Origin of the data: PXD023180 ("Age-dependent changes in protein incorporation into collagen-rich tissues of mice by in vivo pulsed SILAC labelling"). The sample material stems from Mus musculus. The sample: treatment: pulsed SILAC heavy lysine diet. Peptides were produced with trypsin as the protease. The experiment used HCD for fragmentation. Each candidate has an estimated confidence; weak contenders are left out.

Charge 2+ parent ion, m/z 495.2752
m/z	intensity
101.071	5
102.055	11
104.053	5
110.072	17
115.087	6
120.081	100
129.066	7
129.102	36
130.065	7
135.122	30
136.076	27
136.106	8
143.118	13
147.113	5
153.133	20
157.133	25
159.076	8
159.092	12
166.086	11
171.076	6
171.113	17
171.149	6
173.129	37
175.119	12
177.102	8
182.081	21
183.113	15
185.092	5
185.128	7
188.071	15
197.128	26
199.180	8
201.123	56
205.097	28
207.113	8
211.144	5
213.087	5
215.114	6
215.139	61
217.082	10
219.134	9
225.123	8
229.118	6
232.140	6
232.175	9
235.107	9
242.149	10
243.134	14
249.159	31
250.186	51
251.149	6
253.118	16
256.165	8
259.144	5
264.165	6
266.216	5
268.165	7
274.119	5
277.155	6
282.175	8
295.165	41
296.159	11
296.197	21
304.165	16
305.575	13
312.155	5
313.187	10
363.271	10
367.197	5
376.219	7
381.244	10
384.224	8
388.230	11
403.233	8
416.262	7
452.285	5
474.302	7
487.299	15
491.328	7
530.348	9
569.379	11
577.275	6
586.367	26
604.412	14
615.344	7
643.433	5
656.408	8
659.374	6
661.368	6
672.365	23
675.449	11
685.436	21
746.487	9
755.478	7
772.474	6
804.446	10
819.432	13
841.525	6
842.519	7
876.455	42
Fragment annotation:
mz,ion
153.133,y1
282.175,y2
381.244,y3
615.344,y5
672.365,y6
819.432,y7
876.455,y8
171.113,b2
135.122,y1-H2O
136.106,y1-NH3
264.165,y2-H2O
143.118,a2
102.055,imm(E)
120.081,imm(F)
ID: IGFGSFVEK(+6.02)
Confidence: 45%
Close rivals: LGFGSFVEK(+6.02) (confidence 45%)
Precursor neutral mass: 988.536 Da